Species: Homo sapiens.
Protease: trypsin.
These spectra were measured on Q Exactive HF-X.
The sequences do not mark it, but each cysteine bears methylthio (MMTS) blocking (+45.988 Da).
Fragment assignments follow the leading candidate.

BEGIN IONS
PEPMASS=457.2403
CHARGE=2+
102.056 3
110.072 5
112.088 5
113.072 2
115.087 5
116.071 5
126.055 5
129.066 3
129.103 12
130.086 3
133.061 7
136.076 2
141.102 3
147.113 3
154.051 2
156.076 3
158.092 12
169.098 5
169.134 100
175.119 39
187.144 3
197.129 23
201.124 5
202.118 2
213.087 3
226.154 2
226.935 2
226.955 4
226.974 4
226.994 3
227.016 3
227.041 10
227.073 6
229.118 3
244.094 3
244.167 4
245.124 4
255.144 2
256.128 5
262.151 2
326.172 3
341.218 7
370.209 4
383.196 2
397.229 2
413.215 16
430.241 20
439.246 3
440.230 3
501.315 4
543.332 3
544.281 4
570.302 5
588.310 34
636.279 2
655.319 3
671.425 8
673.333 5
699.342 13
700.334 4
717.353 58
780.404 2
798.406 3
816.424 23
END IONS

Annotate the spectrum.
y1 175.12
y2 262.15
y4 430.24
y6 588.31
y7 717.35
y8 816.42
b2 197.13
b3 326.17
b4 383.20
y1-17 158.09
y2-17 245.12
y4-17 413.22
y6-18 570.30
y7-18 699.34
y8-18 798.41
a2 169.13
PA-28 internal 141.10
PA internal 169.10
VE-28 internal 201.12
VE internal 229.12
GTP internal 256.13
imm E 102.06
imm R-17 112.09

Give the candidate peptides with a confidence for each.
1) PVEGTPASR, 99%

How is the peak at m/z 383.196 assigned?
The ion observed at m/z 383.196 is b4. It represents the first 4 residues (PVEG), charge 1+.

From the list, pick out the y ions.
y1, y2, y4, y6, y7 and y8.

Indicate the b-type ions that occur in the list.
b2, b3 and b4.

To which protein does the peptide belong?
Chromatin assembly factor 1 subunit B (CHAF1B, Q13112), residues 415 to 423.